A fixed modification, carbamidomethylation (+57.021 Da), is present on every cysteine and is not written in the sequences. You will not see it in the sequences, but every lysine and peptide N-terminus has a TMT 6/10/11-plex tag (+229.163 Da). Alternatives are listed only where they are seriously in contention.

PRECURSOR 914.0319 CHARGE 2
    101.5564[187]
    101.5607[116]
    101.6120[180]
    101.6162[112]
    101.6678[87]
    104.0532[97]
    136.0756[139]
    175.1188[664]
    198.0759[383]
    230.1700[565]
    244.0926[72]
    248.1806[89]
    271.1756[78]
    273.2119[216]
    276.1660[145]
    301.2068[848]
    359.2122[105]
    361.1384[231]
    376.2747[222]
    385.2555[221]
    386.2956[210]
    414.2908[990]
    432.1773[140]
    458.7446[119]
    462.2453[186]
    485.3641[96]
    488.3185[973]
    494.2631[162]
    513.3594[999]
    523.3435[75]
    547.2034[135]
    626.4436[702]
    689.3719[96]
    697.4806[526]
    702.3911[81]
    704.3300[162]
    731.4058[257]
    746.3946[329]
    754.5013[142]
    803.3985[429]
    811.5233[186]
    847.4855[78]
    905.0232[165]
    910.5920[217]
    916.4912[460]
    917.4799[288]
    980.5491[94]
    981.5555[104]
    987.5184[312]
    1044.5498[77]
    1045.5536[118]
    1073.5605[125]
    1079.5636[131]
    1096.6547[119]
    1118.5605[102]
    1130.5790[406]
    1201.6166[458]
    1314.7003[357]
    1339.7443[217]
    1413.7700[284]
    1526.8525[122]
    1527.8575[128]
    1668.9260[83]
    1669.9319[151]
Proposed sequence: AIVLAGGVGEGADSLLR
Estimated probability: 99%
Mods: only the fixed ones
Calculated mass: 1826.0465 Da
Precursor error: +1.5 ppm
Bonds covered: 11 of 16
Taxon: Oceanidesulfovibrio marinus
Observed mass: 1826.049 Da
Fragment assignments: 175.1188 is y(1), 230.1700 is tag ion, 244.0926 is int(GEG), 271.1756 is y(2)-NH3, 273.2119 is a(1), 301.2068 is b(1), 386.2956 is a(2), 414.2908 is b(2), 485.3641 is a(3), 488.3185 is y(4), 513.3594 is b(3), 626.4436 is b(4), 697.4806 is b(5), 731.4058 is y(7), 754.5013 is b(6), 811.5233 is b(7), 905.0232 is parent-H2O++, 910.5920 is b(8), 1073.5605 is y(11), 1096.6547 is b(10), 1130.5790 is y(12), 1201.6166 is y(13), 1314.7003 is y(14), 1339.7443 is b(13), 1413.7700 is y(15), 1526.8525 is y(16), 1527.8575 is y(16) iso1

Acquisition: In terms of species, the sample is from Oceanidesulfovibrio marinus. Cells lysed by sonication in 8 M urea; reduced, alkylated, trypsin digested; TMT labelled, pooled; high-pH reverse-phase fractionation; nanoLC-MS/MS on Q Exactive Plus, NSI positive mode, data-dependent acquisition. Recorded for this sample: run type: fraction series; strain: CS1; material: cells. The proteins had been digested by trypsin. Instrument: Q Exactive Plus; fragmentation: HCD.